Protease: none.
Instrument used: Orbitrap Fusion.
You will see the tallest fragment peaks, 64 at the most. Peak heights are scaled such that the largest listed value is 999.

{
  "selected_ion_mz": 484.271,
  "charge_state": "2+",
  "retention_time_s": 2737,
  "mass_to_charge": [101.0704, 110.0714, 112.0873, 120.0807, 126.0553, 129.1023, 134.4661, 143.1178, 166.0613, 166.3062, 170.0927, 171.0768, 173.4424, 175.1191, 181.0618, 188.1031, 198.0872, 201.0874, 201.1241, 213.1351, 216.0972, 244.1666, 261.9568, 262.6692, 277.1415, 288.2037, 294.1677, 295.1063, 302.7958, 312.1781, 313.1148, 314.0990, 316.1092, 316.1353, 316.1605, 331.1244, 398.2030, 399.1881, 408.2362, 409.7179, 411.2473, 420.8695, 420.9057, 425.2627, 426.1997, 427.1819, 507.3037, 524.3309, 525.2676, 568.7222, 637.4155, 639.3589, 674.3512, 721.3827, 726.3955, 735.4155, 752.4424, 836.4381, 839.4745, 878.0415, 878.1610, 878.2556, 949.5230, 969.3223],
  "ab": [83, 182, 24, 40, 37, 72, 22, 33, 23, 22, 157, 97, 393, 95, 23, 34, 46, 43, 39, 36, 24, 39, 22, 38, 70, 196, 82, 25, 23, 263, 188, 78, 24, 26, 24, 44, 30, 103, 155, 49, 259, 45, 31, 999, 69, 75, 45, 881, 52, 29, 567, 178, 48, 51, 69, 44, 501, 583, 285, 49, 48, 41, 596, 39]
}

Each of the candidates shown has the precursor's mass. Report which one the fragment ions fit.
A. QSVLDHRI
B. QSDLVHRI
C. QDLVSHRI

The answer is B. Series b and y, matched ions: 6 for A, 10 for B and 4 for C.

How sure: 0.99
Explained peaks:
425.26 y3
524.33 y4
836.44 b7
637.42 y5
752.44 y6
839.47 y7
288.20 y2
313.11 b3-H2O
110.07 immonium H
408.24 y3-NH3
101.07 a1
294.17 int HR
314.10 b3-NH3
427.18 b4-NH3
426.20 b4-H2O
525.27 b5-H2O
409.72 b7-H2O 2+
198.09 b2-H2O
507.30 y4-NH3
331.12 b3
735.42 y6-NH3
262.67 y4 2+
188.10 a2
216.10 b2
112.09 immonium R-NH3